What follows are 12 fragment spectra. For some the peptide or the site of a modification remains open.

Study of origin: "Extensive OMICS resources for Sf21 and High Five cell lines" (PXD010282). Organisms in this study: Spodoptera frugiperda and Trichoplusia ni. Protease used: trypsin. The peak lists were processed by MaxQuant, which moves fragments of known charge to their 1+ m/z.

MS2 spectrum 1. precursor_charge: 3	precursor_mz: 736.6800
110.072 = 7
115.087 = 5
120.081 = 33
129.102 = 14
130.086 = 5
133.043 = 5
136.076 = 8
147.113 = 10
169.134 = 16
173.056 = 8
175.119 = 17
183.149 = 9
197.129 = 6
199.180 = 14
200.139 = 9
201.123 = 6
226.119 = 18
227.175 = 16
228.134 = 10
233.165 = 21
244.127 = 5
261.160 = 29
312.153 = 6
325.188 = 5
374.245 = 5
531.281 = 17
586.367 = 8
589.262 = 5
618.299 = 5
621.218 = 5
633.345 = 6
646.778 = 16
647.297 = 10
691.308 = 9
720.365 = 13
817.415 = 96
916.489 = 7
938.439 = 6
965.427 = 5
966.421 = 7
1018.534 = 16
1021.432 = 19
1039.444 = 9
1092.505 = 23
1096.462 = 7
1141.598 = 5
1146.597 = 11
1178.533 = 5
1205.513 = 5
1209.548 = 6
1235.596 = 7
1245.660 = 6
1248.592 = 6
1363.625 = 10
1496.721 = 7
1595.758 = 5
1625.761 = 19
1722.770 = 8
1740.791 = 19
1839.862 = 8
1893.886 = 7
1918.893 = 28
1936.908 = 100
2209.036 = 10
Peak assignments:
| m/z | ion |
|---|---|
| 1936.908 | y18 |
| 817.415 | y8 |
| 120.081 | Imm-F |
| 1918.893 | y18-H2O |
| 1740.791 | y16 |
| 1625.761 | y15 |
| 226.119 | internal PQ |
| 175.119 | y1 |
| 169.134 | internal VP-CO |
| 720.365 | y7 |
| 228.134 | internal QV |
| 200.139 | internal QV-CO |
| 173.056 | b2 |
| 1722.770 | y16-H2O |
| 1839.862 | y17 |
| 916.489 | y9 |
| 197.129 | internal VP |
| 312.153 | internal PVD |
| 1141.598 | y11 |
| 325.188 | internal PQV |
| 244.127 | a3 |
Peptide call: DGVPVDEFGLPQVPSAAQTSR with a calcium ion in place of two protons (+37.947 Da); the site is not settled
P(correct): 0.90
Observed mass: 2207.018 Da

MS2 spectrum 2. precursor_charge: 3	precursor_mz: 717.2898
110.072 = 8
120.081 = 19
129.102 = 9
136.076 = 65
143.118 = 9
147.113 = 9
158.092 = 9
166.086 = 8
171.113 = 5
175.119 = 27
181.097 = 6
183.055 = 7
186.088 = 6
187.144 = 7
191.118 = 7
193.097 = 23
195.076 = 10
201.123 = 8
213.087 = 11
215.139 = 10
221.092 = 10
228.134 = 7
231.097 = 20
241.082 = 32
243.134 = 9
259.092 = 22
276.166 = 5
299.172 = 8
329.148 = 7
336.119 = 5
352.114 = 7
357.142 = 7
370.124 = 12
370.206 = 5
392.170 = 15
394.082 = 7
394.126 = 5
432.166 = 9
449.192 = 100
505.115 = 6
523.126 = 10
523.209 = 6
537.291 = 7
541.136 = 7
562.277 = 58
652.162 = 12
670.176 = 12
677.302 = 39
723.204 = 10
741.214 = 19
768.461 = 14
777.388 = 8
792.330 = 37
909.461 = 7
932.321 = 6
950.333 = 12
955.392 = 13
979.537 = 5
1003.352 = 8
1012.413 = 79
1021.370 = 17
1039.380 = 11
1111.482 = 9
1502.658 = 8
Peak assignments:
| m/z | ion |
|---|---|
| 449.192 | y4 |
| 1012.413 | y9 |
| 136.076 | Imm-Y |
| 562.277 | y5 |
| 677.302 | y6 |
| 792.330 | y7 |
| 241.082 | b2-H2O |
| 175.119 | y1 |
| 193.097 | internal GY-CO |
| 259.092 | b2 |
| 231.097 | a2 |
| 741.214 | b6 |
| 1021.370 | b9-H2O |
| 392.170 | y3 |
| 955.392 | y8 |
| 370.124 | b3-H2O |
| 652.162 | b5-H2O |
| 670.176 | b5 |
| 950.333 | b8-H2O |
| 1039.380 | b9 |
| 723.204 | b6-H2O |
| 221.092 | internal GY |
| 432.166 | y4-NH3 |
| 143.118 | internal AV-CO |
| 1111.482 | y10 |
| 158.092 | y1-NH3 |
| 299.172 | internal ALN |
| 228.134 | internal LN |
| 541.136 | internal EEEE(+23.96) |
| 186.088 | internal NA |
| 394.126 | internal YDD |
| 171.113 | internal AV |
| 370.206 | internal ALNA |
| 336.119 | internal GYD |
Peptide call: EEEEEALNAVGYDDIGGC(+57.02)R + an aluminium ion in place of three protons (+23.958 Da) (site open)
P(correct): 0.85
Observed mass: 2148.848 Da

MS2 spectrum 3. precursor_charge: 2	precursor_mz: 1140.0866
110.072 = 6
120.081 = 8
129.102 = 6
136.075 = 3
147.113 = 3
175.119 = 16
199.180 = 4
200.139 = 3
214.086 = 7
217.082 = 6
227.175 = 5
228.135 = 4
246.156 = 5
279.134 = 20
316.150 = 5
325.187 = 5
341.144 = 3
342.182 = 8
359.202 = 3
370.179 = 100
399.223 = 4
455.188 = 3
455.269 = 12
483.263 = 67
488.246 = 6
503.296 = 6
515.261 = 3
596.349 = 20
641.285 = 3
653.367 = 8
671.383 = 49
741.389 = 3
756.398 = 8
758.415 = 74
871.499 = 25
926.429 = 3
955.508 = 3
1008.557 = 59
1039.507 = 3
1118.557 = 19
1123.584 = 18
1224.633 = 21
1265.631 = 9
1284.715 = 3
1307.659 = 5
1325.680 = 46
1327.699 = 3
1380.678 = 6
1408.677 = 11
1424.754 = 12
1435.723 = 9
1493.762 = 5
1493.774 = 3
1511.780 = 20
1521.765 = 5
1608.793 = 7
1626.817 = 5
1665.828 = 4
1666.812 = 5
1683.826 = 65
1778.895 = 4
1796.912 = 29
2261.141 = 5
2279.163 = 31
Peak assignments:
| m/z | ion |
|---|---|
| 370.179 | b3 |
| 758.415 | y8 |
| 483.263 | b4 |
| 1683.826 | y17 |
| 1008.557 | y10 |
| 671.383 | y7 |
| 1325.680 | y13 |
| 2279.163 | p |
| 1796.912 | y18 |
| 871.499 | y9 |
| 1224.633 | y12 |
| 596.349 | b5 |
| 1511.780 | y15 |
| 1123.584 | y11 |
| 175.119 | y1 |
| 455.269 | a4 |
| 1424.754 | y14 |
| 1408.677 | b13 |
| 756.398 | y15²⁺ |
| 342.182 | a3 |
| 653.367 | b6 |
| 1608.793 | b15 |
| 110.072 | Imm-H |
| 503.296 | y5 |
| 217.082 | internal TD |
| 1380.678 | a13 |
| 1626.817 | y16 |
| 227.175 | internal LL |
| 246.156 | y2 |
| 1666.812 | y17-NH3 |
| 1521.765 | b14 |
| 1307.659 | y13-H2O |
| 1493.762 | a14 |
| 399.223 | internal LLGD |
| 199.180 | internal LL-CO |
| 1665.828 | y17-H2O |
| 1778.895 | y18-H2O |
| 955.508 | y19²⁺ |
| 1493.774 | y15-H2O |
| 455.188 | internal TTDH |
| 741.389 | y8-NH3 |
Peptide call: C(+39.99)LLLLGDSVTTDHISPAGSIAR
P(correct): 0.70
Observed mass: 2278.159 Da

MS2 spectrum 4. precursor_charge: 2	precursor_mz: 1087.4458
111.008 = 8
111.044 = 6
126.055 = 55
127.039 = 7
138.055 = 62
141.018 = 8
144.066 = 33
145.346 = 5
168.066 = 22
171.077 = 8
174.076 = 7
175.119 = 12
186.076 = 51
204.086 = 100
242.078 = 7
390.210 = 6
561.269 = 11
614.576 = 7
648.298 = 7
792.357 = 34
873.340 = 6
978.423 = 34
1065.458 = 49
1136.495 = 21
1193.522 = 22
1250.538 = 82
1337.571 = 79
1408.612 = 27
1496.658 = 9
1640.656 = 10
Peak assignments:
| m/z | ion |
|---|---|
| 1250.538 | y16 |
| 1337.571 | y17 |
| 1065.458 | y13 |
| 792.357 | y10 |
| 978.423 | y12 |
| 1408.612 | y18 |
| 1193.522 | y15 |
| 1136.495 | y14 |
| 175.119 | y1 |
| 561.269 | y7 |
| 242.078 | b3-H2O |
| 648.298 | y8 |
| 390.210 | y4 |
Peptide call: N(+0.98)GSSTSGSSASGGASGEGSSGGGSGAR
P(correct): 0.90
Modifications: deamidation on N1
Precursor error: +0.9 ppm
Intensity explained: 49%
Cleavages seen: 12 of 26
Observed mass: 2172.877 Da
Order taken from the database: N1-S9, G16-E17, G18-S19, S24-A26

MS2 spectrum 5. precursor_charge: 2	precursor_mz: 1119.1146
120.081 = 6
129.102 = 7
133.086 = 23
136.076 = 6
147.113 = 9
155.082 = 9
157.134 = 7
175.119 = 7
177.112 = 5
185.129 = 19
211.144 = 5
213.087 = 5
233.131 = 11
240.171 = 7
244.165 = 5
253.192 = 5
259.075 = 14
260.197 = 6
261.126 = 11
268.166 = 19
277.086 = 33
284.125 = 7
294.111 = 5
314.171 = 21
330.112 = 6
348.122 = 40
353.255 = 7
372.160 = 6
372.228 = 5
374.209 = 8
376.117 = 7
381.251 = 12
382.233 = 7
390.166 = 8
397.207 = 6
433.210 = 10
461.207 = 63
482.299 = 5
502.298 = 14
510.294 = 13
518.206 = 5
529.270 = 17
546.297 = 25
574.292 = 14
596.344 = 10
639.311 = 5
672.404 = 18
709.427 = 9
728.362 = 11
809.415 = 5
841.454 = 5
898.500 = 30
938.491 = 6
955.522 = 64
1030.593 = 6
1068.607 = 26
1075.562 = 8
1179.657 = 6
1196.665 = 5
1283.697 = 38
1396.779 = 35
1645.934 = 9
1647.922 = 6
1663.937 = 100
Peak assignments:
| m/z | ion |
|---|---|
| 1663.937 | y16 |
| 955.522 | y9 |
| 461.207 | b4 |
| 348.122 | internal AEM(+15.99) |
| 1283.697 | y12 |
| 1396.779 | y13 |
| 277.086 | internal EM(+15.99) |
| 898.500 | y8 |
| 1068.607 | y10 |
| 546.297 | a5 |
| 314.171 | b3 |
| 185.129 | b2 |
| 268.166 | internal LPG |
| 672.404 | y6 |
| 574.292 | b5 |
| 502.298 | y4 |
| 259.075 | internal EM(+15.99)-H2O |
| 510.294 | b5-CH4SO |
| 381.251 | internal LPGI |
| 261.126 | internal M(+15.99)L |
| 728.362 | b7 |
| 233.131 | internal M(+15.99)L-CO |
| 596.344 | internal PGILSQ |
| 433.210 | a4 |
| 1645.934 | y16-H2O |
| 147.113 | y1 |
| 155.082 | internal PG |
| 284.125 | internal GPE |
| 129.102 | y1-H2O |
| 157.134 | a2 |
| 260.197 | y2 |
| 397.207 | b4-CH4SO |
| 938.491 | y9-NH3 |
| 330.112 | internal AEM(+15.99)-H2O |
| 841.454 | b8 |
| 639.311 | internal PEGLNQ |
| 211.144 | internal LP |
| 1196.665 | y11 |
Peptide call: IAEM(+15.99)LPGILSQLGPEGLNQLK
P(correct): 0.99
Modifications: oxidation on M4
Precursor error: +0.4 ppm
Intensity explained: 80%
Cleavages seen: 15 of 20
Observed mass: 2236.215 Da
Order taken from the database: I1-A2, P6-G7, P14-E15, G16-L17, N18-Q19

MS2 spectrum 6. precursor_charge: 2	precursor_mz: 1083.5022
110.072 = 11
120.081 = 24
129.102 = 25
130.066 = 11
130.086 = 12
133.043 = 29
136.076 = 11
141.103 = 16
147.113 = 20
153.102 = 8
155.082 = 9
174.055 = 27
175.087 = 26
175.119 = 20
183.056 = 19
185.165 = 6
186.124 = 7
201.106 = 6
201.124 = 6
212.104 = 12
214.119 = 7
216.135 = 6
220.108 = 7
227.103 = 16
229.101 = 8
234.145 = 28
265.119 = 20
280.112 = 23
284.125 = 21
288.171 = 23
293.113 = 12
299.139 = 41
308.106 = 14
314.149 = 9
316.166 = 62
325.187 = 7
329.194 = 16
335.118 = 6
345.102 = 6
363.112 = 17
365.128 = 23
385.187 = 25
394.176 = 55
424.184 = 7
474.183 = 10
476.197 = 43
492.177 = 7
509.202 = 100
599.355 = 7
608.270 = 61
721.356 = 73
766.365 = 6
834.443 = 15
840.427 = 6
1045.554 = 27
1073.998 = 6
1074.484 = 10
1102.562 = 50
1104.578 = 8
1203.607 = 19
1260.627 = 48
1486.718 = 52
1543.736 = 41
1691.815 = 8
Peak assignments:
| m/z | ion |
|---|---|
| 509.202 | y4 |
| 721.356 | y6 |
| 316.166 | b2 |
| 608.270 | y5 |
| 394.176 | y3 |
| 1486.718 | y14 |
| 1102.562 | y10 |
| 1260.627 | y12 |
| 476.197 | b3 |
| 1543.736 | y15 |
| 133.043 | Imm-C(cam) |
| 234.145 | y2 |
| 129.102 | y1-H2O |
| 120.081 | Imm-F |
| 365.128 | internal C(+57.02)FG |
| 280.112 | internal C(+57.02)F-CO |
| 288.171 | a2 |
| 284.125 | internal GPE |
| 147.113 | y1 |
| 1203.607 | y11 |
| 363.112 | internal W(+15.99)C(+57.02) |
| 227.103 | internal PE |
| 834.443 | y7 |
| 308.106 | internal C(+57.02)F |
| 212.104 | internal PN |
| 130.086 | y1-NH3 |
| 155.082 | internal GP |
| 325.187 | internal PNI |
| 492.177 | y4-NH3 |
| 216.135 | y2-H2O |
| 335.118 | internal W(+15.99)C(+57.02)-CO |
Peptide call: IW(+15.99)C(+57.02)FGPEGTGPNILVDC(+57.02)SK
P(correct): 0.75
Observed mass: 2164.990 Da

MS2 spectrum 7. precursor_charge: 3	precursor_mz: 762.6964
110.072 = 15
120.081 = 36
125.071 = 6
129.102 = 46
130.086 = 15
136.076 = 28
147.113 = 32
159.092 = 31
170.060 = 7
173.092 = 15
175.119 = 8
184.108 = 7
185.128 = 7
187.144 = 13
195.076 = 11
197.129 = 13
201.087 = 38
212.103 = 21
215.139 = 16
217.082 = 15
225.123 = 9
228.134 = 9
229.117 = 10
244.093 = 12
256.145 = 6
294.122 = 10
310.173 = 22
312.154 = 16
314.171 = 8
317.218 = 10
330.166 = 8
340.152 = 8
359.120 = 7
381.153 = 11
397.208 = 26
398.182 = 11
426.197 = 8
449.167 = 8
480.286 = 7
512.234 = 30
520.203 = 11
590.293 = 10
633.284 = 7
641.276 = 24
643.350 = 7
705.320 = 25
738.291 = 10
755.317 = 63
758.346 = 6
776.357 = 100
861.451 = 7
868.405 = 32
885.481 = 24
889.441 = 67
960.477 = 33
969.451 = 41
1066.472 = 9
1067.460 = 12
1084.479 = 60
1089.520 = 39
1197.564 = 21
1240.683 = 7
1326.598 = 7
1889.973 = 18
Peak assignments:
| m/z | ion |
|---|---|
| 776.357 | b7 |
| 889.441 | b8 |
| 755.317 | y6 |
| 1084.479 | y9 |
| 129.102 | y1-H2O |
| 969.451 | y8 |
| 1089.520 | b10 |
| 201.087 | internal AE |
| 120.081 | b2-H2O²⁺ |
| 960.477 | b9 |
| 868.405 | y7 |
| 147.113 | y1 |
| 512.234 | y4 |
| 136.076 | Imm-Y |
| 397.208 | y3 |
| 705.320 | b6 |
| 641.276 | y5 |
| 310.173 | y2 |
| 1197.564 | y10 |
| 215.139 | internal TL |
| 312.154 | internal LDT-H2O |
| 173.092 | internal AE-CO |
| 130.086 | y1-NH3 |
| 217.082 | internal DT |
| 187.144 | internal TL-CO |
| 197.129 | internal TL-H2O |
| 244.093 | internal NE |
| 1067.460 | y9-NH3 |
| 229.117 | internal LD |
| 738.291 | y6-NH3 |
| 590.293 | b5 |
| 228.134 | internal LN |
| 1066.472 | y9-H2O |
| 426.197 | y7-NH3²⁺ |
| 330.166 | internal LDT |
| 314.171 | internal IAE |
| 449.167 | internal AFDD |
| 861.451 | a8 |
| 1326.598 | y11 |
| 185.128 | internal AI |
| 359.120 | internal NED |
| 758.346 | b7-H2O |
Peptide call: KQAFDDAIAELDTLNEDSYK
P(correct): 0.99
Modifications: none
Precursor error: -1.1 ppm
Intensity explained: 80%
Cleavages seen: 15 of 19
Observed mass: 2285.067 Da
Order taken from the database: K1-D5

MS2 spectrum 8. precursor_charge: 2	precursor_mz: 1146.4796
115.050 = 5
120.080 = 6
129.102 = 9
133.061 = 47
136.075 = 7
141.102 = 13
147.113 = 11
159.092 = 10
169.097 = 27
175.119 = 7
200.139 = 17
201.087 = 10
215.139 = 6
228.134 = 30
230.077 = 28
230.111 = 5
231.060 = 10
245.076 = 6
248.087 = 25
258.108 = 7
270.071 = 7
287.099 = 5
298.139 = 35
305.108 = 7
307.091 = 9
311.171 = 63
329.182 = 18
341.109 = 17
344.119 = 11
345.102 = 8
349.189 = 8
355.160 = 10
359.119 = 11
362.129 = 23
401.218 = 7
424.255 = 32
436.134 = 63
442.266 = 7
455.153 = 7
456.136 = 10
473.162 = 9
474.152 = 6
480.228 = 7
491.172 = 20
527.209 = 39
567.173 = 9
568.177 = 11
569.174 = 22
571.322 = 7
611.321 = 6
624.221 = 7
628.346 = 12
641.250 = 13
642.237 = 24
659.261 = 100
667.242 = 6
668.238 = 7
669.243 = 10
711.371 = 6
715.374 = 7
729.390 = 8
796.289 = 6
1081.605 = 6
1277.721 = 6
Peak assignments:
| m/z | ion |
|---|---|
| 659.261 | y7 |
| 311.171 | b3-H2O |
| 133.061 | y1 |
| 527.209 | internal PAEGGD |
| 298.139 | internal EPA |
| 424.255 | b4-H2O |
| 228.134 | b2 |
| 230.077 | y2-H2O |
| 169.097 | internal PA |
| 248.087 | y2 |
| 642.237 | y7-NH3 |
| 362.129 | y4 |
| 491.172 | y5 |
| 329.182 | b3 |
| 200.139 | a2 |
| 141.102 | internal PA-CO |
| 641.250 | y7-H2O |
| 628.346 | b5 |
| 344.119 | y4-H2O |
| 359.119 | internal EGGD |
| 201.087 | internal AE |
| 355.160 | internal PAEG |
| 231.060 | y2-NH3 |
| 159.092 | Imm-W |
| 473.162 | y5-H2O |
| 345.102 | y4-NH3 |
| 729.390 | b6 |
| 305.108 | y3 |
| 442.266 | b4 |
| 401.218 | internal TLW |
| 258.108 | internal AEG |
| 215.139 | internal LT |
| 245.076 | internal DE |
| 611.321 | b5-NH3 |
| 287.099 | y3-H2O |
| 115.050 | y1-H2O |
| 230.111 | internal TQ |
Peptide call: NLTLWTSDTQGDGDEPAEGGDN
P(correct): 0.99
Modifications: none
Precursor error: -0.7 ppm
Intensity explained: 72%
Cleavages seen: 11 of 21
Observed mass: 2290.945 Da
Order taken from the database: N1-L2, S7-E15, P16-A17

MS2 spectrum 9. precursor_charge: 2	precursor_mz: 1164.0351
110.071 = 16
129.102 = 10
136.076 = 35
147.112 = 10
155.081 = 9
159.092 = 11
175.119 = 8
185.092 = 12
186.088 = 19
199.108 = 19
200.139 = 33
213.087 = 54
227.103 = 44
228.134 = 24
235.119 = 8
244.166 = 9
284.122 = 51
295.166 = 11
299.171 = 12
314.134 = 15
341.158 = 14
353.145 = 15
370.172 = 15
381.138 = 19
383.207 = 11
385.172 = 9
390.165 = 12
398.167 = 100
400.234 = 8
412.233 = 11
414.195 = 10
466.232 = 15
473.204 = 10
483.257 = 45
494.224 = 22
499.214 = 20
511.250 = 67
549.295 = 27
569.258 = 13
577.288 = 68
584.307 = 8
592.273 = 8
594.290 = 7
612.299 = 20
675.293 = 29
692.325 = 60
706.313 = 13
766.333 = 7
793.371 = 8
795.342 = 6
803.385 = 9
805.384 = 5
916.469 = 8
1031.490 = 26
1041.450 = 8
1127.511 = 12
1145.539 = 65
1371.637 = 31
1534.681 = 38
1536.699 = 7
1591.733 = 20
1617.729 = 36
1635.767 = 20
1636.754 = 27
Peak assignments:
| m/z | ion |
|---|---|
| 398.167 | internal PDAN |
| 577.288 | b5 |
| 511.250 | internal PDANL |
| 1145.539 | b10 |
| 692.325 | y6 |
| 284.122 | internal PDA |
| 1534.681 | b13 |
| 1617.729 | b14-H2O |
| 136.076 | Imm-Y |
| 1371.637 | b12 |
| 675.293 | y6-NH3 |
| 549.295 | a5 |
| 1031.490 | b9 |
| 110.071 | Imm-H |
| 314.134 | internal TPD |
| 341.158 | b3 |
| 569.258 | internal PEIDN |
| 390.165 | internal PEY |
| 1127.511 | b10-H2O |
| 299.171 | internal ANL |
| 383.207 | internal PWV |
| 295.166 | y2 |
| 159.092 | Imm-W |
| 414.195 | internal DANL |
| 155.081 | b2 |
| 385.172 | internal TPDA |
| 803.385 | b7 |
| 916.469 | b8 |
| 793.371 | y7 |
Peptide call: GPWVHPEIDNPEYTPDANLY
P(correct): 0.99
Modifications: none
Precursor error: +0.6 ppm
Intensity explained: 58%
Cleavages seen: 11 of 19
Species: Spodoptera frugiperda
Observed mass: 2326.056 Da
Order taken from the database: G1-P2, V4-H5, P6-E7, P11-E12, P15-N18, L19-Y20

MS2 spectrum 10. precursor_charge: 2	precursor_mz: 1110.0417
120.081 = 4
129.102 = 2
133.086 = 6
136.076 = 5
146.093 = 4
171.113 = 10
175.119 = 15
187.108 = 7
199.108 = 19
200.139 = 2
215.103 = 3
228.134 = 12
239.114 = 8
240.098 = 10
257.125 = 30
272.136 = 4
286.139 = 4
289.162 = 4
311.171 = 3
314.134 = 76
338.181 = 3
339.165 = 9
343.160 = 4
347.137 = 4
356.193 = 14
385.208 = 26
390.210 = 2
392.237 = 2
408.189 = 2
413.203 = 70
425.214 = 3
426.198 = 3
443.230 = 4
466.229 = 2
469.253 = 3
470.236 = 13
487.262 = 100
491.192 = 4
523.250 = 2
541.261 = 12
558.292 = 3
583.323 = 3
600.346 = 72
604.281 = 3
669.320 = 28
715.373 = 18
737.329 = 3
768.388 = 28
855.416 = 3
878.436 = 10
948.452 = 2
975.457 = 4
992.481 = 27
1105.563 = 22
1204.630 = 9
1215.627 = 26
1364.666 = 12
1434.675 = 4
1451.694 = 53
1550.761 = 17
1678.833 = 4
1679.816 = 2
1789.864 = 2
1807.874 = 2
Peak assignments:
| m/z | ion |
|---|---|
| 487.262 | y4 |
| 314.134 | b3 |
| 600.346 | y5 |
| 413.203 | b4 |
| 1451.694 | y12 |
| 257.125 | internal QQ |
| 669.320 | b6 |
| 768.388 | b7 |
| 992.481 | y8 |
| 385.208 | a4 |
| 1105.563 | y9 |
| 199.108 | b2 |
| 715.373 | y6 |
| 1550.761 | y13 |
| 175.119 | y1 |
| 356.193 | internal VQQ |
| 470.236 | y4-NH3 |
| 1364.666 | y11 |
| 228.134 | internal VQ |
| 541.261 | b5 |
| 878.436 | y7 |
| 171.113 | a2 |
| 1204.630 | y10 |
| 187.108 | internal VS |
| 136.076 | Imm-Y |
| 343.160 | internal DVQ |
| 975.457 | y8-NH3 |
| 1434.675 | y12-NH3 |
| 347.137 | internal VSC(+57.02) |
| 1678.833 | y14 |
| 272.136 | y2-NH3 |
| 289.162 | y2 |
| 286.139 | a3 |
| 215.103 | internal DV |
| 583.323 | y5-NH3 |
| 469.253 | y4-H2O |
| 855.416 | b8 |
| 523.250 | b5-H2O |
| 390.210 | y3 |
| 200.139 | internal VQ-CO |
| 1789.864 | y15-NH3 |
Peptide call: (+27.99)-GIDVQQVSC(+57.02)VINYDLPTNR
P(correct): 0.90
Modifications: formylation on the N-terminus and carbamidomethylation on C9
Precursor error: +0.0 ppm
Intensity explained: 87%
Cleavages seen: 17 of 18
Observed mass: 2218.069 Da
Order taken from the database: G1-I2

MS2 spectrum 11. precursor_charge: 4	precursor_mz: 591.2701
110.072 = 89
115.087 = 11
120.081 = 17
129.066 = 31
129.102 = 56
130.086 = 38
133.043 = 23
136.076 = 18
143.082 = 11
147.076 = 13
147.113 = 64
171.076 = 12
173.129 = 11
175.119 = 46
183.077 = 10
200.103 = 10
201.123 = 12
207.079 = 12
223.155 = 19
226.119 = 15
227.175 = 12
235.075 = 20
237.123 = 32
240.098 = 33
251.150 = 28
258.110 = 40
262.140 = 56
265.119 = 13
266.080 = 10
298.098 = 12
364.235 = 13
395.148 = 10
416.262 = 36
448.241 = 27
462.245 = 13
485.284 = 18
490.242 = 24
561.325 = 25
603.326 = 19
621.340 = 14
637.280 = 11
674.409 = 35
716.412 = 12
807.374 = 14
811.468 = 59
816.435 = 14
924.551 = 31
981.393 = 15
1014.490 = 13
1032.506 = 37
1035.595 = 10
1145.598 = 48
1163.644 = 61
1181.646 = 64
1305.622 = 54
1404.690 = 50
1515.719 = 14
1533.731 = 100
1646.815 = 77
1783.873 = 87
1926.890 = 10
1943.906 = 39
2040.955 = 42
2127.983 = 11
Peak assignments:
| m/z | ion |
|---|---|
| 1533.731 | y13 |
| 110.072 | Imm-H |
| 1783.873 | y15 |
| 1646.815 | y14 |
| 1305.622 | y11 |
| 1404.690 | y12 |
| 1145.598 | y10 |
| 175.119 | y1 |
| 2040.955 | y17 |
| 258.110 | b3-CH4SO |
| 1943.906 | y16 |
| 1032.506 | y9 |
| 416.262 | y4 |
| 251.150 | internal HI |
| 133.043 | Imm-C(cam) |
| 235.075 | b2 |
| 223.155 | internal HI-CO |
| 1515.719 | y13-H2O |
| 816.435 | y7 |
| 1014.490 | y9-H2O |
| 207.079 | a2 |
| 298.098 | internal C(+57.02)H |
| 171.076 | b2-CH4SO |
| 201.123 | internal LS |
| 173.129 | internal LS-CO |
| 637.280 | internal PC(+57.02)HIE |
| 2127.983 | y18 |
| 1926.890 | y16-NH3 |
| 395.148 | internal PC(+57.02)H |
Peptide call: M(+15.99)SSPC(+57.02)HIEVC(+57.02)LSEREDAVAR
P(correct): 0.99
Modifications: oxidation on M1, carbamidomethylation on C5 and carbamidomethylation on C10
Precursor error: +0.1 ppm
Intensity explained: 52%
Cleavages seen: 13 of 19
Observed mass: 2361.051 Da
Order taken from the database: M1-S2, S12-E13, R14-D16, A17-A19

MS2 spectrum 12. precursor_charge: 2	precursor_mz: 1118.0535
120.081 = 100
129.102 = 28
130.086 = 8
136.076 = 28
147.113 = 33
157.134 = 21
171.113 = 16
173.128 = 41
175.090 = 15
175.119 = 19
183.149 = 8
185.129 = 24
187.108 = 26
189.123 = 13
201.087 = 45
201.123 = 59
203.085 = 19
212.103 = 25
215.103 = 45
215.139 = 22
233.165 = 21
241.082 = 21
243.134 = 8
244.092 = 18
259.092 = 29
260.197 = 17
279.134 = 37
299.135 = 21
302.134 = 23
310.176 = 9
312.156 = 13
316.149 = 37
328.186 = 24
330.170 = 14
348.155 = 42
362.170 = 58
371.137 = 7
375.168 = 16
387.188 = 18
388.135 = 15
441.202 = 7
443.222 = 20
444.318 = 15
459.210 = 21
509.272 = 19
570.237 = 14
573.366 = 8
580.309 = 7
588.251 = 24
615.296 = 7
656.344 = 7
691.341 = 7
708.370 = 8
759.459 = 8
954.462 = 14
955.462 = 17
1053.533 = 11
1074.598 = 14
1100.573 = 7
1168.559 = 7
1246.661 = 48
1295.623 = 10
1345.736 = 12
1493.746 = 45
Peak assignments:
| m/z | ion |
|---|---|
| 120.081 | Imm-F |
| 1246.661 | y12 |
| 201.087 | b2 |
| 348.155 | b3 |
| 316.149 | internal DSL |
| 147.113 | y1 |
| 129.102 | y1-H2O |
| 302.134 | internal DSV |
| 387.188 | internal SVEA |
| 260.197 | y2 |
| 444.318 | y4 |
| 1074.598 | y10 |
| 1053.533 | y20²⁺ |
| 573.366 | y5 |
| 759.459 | y7 |
| 130.086 | y1-NH3 |
Peptide call: EAFLANEDVGDSLDSVEALLK
P(correct): 0.99
Modifications: none
Precursor error: -1.3 ppm
Intensity explained: 32%
Cleavages seen: 10 of 20
Observed mass: 2234.092 Da
Order taken from the database: L4-V9, G10-D11, S12-D14, S15-V16, A18-L19